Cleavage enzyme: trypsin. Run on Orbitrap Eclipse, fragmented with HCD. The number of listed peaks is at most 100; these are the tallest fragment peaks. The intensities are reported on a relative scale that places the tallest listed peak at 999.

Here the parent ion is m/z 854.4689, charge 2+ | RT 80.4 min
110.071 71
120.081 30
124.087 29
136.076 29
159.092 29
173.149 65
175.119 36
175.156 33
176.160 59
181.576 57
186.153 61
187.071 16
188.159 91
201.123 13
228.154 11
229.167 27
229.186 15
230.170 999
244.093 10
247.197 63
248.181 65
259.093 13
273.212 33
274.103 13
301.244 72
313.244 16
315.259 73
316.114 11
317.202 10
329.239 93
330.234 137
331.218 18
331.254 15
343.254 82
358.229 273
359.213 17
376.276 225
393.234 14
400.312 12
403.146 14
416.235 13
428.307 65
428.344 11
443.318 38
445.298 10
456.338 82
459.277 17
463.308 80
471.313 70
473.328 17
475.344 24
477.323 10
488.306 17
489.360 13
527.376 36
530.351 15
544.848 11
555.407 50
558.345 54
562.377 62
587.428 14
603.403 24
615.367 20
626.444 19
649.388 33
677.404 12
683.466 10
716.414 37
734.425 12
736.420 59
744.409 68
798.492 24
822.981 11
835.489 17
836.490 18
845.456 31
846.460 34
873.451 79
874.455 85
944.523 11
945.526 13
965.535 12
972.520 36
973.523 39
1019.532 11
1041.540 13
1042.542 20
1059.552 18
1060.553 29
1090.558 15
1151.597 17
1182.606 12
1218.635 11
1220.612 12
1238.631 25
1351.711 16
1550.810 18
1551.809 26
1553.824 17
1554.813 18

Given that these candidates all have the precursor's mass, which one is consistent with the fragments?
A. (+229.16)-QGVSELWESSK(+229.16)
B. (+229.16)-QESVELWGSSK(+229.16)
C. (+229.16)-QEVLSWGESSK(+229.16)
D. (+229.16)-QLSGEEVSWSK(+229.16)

Answer: D
The number of matched b and y ions is 3 for A, 3 for B, 4 for C and 13 for D.

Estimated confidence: 99%
Fragment assignments: 376.276 y1 | 463.308 y2 | 649.388 y3 | 736.420 y4 | 835.489 y5 | 358.229 b1 | 471.313 b2 | 558.345 b3 | 615.367 b4 | 744.409 b5 | 873.451 b6 | 972.520 b7 | 1059.552 b8 | 445.298 y2-H2O | 1041.540 b8-H2O | 330.234 a1 | 443.318 a2 | 530.351 a3 | 716.414 a5 | 845.456 a6 | 944.523 a7 | 274.103 internal SGE | 316.114 internal GEE | 403.146 internal SGEE | 159.092 W immonium | 230.170 intact tag | 836.490 y5 13C | 846.460 a6 13C | 874.455 b6 13C | 973.523 b7 13C